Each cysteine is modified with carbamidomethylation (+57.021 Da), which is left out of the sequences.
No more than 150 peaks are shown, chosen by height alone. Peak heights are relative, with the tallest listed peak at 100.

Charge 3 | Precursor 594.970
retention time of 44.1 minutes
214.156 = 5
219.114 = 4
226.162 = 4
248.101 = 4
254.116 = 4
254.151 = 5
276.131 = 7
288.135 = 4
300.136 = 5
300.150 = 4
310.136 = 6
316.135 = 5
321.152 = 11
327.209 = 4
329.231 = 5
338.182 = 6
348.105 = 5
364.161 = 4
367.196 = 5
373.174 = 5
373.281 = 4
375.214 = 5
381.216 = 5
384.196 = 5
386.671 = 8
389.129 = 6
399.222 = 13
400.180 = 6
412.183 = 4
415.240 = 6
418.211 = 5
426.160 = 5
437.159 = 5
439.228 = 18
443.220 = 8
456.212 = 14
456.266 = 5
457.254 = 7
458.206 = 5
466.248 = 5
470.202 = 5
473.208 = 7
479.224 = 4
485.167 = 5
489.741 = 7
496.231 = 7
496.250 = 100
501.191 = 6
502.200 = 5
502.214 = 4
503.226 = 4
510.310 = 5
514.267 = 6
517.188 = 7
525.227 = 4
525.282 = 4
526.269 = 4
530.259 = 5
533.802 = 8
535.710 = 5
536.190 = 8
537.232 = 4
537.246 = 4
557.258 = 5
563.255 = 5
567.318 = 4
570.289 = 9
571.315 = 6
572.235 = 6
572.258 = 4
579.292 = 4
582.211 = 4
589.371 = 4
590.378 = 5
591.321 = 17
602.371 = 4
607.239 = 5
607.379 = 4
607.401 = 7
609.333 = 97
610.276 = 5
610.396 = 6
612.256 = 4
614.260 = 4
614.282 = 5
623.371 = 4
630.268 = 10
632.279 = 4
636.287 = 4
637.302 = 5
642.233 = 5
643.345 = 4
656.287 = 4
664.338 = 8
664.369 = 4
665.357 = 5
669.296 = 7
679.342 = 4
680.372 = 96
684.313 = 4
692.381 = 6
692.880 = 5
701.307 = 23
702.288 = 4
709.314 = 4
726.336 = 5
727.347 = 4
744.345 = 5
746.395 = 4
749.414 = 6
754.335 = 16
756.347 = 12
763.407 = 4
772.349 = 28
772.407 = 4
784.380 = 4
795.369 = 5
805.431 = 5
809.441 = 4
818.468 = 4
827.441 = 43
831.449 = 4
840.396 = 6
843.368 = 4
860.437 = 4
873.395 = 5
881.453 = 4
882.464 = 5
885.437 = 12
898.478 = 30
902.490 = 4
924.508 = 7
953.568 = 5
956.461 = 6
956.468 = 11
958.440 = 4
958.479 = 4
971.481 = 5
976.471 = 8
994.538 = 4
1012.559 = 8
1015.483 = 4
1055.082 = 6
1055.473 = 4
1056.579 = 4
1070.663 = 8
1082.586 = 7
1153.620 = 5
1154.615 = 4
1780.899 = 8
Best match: SLDGEQAALAFALGTYR (confident, 99%)
Elemental formula: C79H123N21O26
Calculated monoisotopic mass: 1781.8948 Da
Matched intensity: 47%
Bond coverage: 12 of 16
Protein match: Leucyl aminopeptidase (CCNA_03032, A0A0H3CDR6)
Position in protein: 101-117
Precursor neutral mass: 1781.888 Da
Stretches of unproven order: S1-G4, Y16-R17
Ion assignments:
338.182  y2
439.228  y3
496.250  y4
609.333  y5
680.372  y6
827.441  y7
898.478  y8
1082.586  y10
1153.620  y11
373.174  b4
502.214  b5
630.268  b6
701.307  b7
772.349  b8
885.437  b9
956.468  b10
321.152  y2-NH3
479.224  y4-NH3
591.321  y5-H2O
809.441  y7-H2O
881.453  y8-NH3
994.538  y9-NH3
612.256  b6-H2O
754.335  b8-H2O
219.114  int. AF
400.180  int. EQAA
1154.615  y11 M+1

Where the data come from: Derived from Caulobacter vibrioides NA1000. Experimental condition: strain: NA1000; material: whole cells. Digestion was done with trypsin. Spectrometer: timsTOF Pro.